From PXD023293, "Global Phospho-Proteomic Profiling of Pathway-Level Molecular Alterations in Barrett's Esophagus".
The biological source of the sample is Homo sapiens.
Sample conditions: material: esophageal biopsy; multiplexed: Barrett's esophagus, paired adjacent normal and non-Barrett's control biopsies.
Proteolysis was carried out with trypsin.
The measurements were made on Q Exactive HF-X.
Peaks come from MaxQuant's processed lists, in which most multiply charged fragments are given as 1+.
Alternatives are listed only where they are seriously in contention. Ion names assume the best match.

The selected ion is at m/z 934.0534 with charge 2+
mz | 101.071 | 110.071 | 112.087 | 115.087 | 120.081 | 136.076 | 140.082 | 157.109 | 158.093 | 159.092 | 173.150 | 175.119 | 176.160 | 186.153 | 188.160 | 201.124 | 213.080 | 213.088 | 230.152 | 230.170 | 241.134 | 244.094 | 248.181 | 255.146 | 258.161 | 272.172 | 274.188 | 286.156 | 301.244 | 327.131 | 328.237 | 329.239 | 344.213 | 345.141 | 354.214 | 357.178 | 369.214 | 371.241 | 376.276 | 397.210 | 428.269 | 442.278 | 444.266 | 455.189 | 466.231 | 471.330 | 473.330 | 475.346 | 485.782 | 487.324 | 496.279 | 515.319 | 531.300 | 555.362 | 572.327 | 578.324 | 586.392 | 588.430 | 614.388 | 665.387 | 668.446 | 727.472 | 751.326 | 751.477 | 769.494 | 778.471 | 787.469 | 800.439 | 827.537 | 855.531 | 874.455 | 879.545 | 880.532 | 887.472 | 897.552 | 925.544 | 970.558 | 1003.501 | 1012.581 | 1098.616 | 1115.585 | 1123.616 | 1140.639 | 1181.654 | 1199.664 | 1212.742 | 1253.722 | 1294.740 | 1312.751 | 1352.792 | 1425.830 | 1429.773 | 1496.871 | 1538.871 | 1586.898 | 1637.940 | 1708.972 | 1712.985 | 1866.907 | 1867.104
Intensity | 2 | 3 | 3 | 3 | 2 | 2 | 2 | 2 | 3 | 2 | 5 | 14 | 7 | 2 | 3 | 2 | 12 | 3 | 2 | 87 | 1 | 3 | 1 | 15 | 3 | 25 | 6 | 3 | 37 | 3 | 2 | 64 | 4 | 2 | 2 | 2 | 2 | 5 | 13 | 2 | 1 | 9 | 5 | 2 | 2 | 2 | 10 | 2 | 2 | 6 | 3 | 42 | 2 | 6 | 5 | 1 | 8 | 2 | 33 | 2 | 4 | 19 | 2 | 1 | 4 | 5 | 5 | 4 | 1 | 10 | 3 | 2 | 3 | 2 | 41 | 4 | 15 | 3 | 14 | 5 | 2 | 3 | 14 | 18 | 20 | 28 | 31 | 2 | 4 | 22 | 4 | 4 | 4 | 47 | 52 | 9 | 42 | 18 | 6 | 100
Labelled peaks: 175.119 y1 +R, 272.172 y2 +P, 371.241 y3 +V, 442.278 y4 +A, 555.362 y5 +I, 668.446 y6 +L, 769.494 y7 +T, 897.552 y8 +Q, 1012.581 y9 +D, 1140.639 y10 +Q, 1253.722 y11 +L, 1352.792 y12 +V, 1538.871 y13 +W, 329.239 b1 +[TMT6plex]-V, 515.319 b2 +W, 614.388 b3 +V, 727.472 b4 +L, 855.531 b5 +Q, 970.558 b6 +D, 1098.616 b7 +Q, 1199.664 b8 +T, 1312.751 b9 +L, 1425.830 b10 +I, 1496.871 b11 +A, 157.109 y1-H2O, 158.093 y1-NH3, 255.146 y2-NH3, 354.214 y3-NH3, 751.477 y7-H2O, 879.545 y8-H2O, 880.532 y8-NH3, 1123.616 y10-NH3, 1181.654 b8-H2O, 1294.740 b9-H2O, 301.244 a1, 487.324 a2, 586.392 a3, 827.537 a5, 925.544 p-NH3²⁺, 1867.104 p, 244.094 internal QD, 258.161 internal WV-CO, 286.156 internal WV, 327.131 internal DQT-H2O, 345.141 internal DQT, 357.178 internal LQD, 101.071 imm Q, 112.087 imm R-NH3, 159.092 imm W, 230.170 intact tag
Ranked matches:
* [TMT6plex]-VWVLQDQTLIAVPR: 0.99
Modified residues: a TMT 6/10/11-plex tag on the N-terminus | Theoretical neutral mass: 1866.0930 Da | Mass error: -0.4 ppm | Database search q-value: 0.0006 | Species: Homo sapiens